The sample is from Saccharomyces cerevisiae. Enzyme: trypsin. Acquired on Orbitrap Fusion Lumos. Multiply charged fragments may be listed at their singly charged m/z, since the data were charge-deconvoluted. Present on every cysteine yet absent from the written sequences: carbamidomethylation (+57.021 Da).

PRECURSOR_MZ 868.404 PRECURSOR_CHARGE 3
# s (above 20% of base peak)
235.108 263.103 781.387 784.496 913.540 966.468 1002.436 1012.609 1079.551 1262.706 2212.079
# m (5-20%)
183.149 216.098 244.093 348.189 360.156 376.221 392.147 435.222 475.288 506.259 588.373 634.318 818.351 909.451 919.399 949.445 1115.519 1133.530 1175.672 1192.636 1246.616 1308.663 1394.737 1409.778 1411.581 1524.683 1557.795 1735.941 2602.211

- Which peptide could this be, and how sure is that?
  DFEPFDASHYTTLLGQFQASSNK, confident

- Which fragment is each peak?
  - 235.108: a2+
- 263.103: b2+
- 348.189: y3+
- 360.156: internal PFD
- 392.147: b3+
- 435.222: y4+
- 506.259: y5+
- 634.318: y6+
- 781.387: y7+
- 909.451: y8+
- 949.445: y9-NH3+
- 966.468: y9+
- 1079.551: y10+
- 1192.636: y11+
- 1394.737: y13+
- 1411.581: b12+
- 1524.683: b13+
- 1557.795: y14+
- 2212.079: y20+

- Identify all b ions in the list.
  b2, b3, b12 and b13.